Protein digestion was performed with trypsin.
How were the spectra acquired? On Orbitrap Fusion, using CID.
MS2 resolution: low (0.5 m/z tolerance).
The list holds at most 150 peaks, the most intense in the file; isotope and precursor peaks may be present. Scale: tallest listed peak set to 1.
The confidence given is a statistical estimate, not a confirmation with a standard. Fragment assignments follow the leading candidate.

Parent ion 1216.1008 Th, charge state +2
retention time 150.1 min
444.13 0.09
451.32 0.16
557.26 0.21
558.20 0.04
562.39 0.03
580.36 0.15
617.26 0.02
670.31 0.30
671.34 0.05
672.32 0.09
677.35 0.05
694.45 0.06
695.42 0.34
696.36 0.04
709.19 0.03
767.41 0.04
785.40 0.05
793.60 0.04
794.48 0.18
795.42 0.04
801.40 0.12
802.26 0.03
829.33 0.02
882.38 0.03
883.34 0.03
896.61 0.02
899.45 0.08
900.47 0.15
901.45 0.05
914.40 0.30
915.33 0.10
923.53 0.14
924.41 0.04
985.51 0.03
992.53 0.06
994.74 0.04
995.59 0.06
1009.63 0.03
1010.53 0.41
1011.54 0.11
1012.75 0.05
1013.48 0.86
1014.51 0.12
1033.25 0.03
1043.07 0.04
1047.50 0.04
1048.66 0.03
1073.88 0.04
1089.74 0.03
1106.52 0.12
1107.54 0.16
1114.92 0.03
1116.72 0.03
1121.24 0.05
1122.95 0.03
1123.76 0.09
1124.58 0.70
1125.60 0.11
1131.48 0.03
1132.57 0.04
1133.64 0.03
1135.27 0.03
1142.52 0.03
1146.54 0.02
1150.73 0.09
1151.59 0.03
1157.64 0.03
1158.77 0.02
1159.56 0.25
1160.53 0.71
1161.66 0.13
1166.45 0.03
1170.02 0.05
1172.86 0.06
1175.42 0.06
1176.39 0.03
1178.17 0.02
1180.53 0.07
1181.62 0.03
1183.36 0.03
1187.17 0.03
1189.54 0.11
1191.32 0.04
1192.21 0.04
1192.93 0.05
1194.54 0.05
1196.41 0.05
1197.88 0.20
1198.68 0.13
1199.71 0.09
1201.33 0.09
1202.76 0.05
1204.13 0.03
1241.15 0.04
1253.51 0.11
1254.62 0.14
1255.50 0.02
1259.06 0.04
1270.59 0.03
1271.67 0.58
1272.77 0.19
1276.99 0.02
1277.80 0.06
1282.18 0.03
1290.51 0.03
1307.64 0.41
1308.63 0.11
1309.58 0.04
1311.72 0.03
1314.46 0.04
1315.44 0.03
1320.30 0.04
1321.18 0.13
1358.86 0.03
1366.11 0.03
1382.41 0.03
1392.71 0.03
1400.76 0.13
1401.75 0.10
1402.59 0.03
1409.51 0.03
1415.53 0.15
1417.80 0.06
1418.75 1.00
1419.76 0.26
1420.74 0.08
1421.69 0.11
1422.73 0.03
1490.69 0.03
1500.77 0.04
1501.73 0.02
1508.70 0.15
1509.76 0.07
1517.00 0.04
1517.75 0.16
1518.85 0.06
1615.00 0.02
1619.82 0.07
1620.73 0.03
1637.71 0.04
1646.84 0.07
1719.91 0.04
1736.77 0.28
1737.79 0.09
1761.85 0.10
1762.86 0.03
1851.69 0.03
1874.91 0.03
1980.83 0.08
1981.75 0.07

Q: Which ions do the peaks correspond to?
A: 451.32 is y1 +K[+304.2071], 580.36 is y2 +E, 695.42 is y3 +D, 794.48 is y4 +V, 923.53 is y5 +E, 1010.53 is y6 +S, 1124.58 is y7 +N, 1271.67 is y8 +F, 1418.75 is y9 +F, 1517.75 is y10 +V, 1646.84 is y11 +E, 1761.85 is y12 +D, 1874.91 is y13 +L, 1159.56 is y18 2+, 444.13 is b5, 557.26 is b6 +L, 670.31 is b7 +L, 785.40 is b8 +D, 914.40 is b9 +E, 1013.48 is b10 +V, 1160.53 is b11 +F, 1307.64 is b12 +F, 1421.69 is b13 +N, 1508.70 is b14 +S, 1637.71 is b15 +E, 1736.77 is b16 +V, 1980.83 is b18 +DE, 562.39 is y2-H2O, 677.35 is y3-H2O, 992.53 is y6-H2O, 1106.52 is y7-H2O, 1107.54 is y7-NH3, 1254.62 is y8-NH3, 1400.76 is y9-H2O, 1500.77 is y10-NH3, 1150.73 is y18-H2O 2+, 767.41 is b8-H2O, 1142.52 is b11-H2O, 1490.69 is b14-H2O, 1619.82 is b15-H2O, 1132.57 is a11, 558.20 is b6 M+1, 671.34 is b7 M+1, 696.36 is y3 M+1, 795.42 is y4 M+1, 915.33 is b9 M+1, 924.41 is y5 M+1, 1011.54 is y6 M+1, 1014.51 is b10 M+1, 1125.60 is y7 M+1, 1161.66 is b11 M+1, 1255.50 is y8-NH3 M+1, 1272.77 is y8 M+1, 1308.63 is b12 M+1, 1401.75 is y9-H2O M+1, 1419.76 is y9 M+1, 1422.73 is b13 M+1, 1501.73 is y10-NH3 M+1, 1509.76 is b14 M+1, 1518.85 is y10 M+1, 1737.79 is b16 M+1, 1762.86 is y12 M+1, 1981.75 is b18 M+1

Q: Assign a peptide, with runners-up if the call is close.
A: [+42.0106]-AAGSDLLDEVFFNSEVDEK[+304.2071] (prob. 0.99)

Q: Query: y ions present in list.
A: y1, y2, y3, y4, y5, y6, y7, y8, y9, y10, y11, y12, y13 and y18.

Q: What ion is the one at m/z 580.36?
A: What appears at m/z 580.36 is y2, namely the last 2 residues (EK), charge 1+.

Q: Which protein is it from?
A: Transcription initiation factor TFIID subunit 4 (TAF4, O00268), residues 2 to 20.

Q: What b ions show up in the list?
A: b5, b6, b7, b8, b9, b10, b11, b12, b13, b14, b15, b16 and b18.